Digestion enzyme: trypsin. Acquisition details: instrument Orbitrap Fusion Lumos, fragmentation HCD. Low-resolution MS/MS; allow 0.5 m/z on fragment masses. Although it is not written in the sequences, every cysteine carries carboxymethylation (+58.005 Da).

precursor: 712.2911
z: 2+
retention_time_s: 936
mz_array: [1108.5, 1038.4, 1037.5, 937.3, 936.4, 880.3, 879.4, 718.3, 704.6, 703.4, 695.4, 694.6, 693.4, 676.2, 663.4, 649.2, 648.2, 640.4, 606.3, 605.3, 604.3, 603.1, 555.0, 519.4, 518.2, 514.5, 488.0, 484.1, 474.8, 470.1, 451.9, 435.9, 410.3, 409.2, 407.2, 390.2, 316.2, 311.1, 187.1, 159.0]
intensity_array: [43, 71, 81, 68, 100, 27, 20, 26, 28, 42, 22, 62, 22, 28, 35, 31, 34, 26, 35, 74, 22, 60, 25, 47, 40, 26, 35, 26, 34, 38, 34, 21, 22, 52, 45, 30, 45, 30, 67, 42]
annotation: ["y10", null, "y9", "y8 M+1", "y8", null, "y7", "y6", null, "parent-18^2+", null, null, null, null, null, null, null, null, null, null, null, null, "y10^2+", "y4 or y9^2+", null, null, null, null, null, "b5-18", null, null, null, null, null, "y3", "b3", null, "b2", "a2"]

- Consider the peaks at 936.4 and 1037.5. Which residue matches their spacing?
  Difference 101.1, in line with threonine (T) (residue mass 101.0).

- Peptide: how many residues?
  The peptide is 13 residues long.

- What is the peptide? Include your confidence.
  GEEATGCAQESQR (confident, 99%)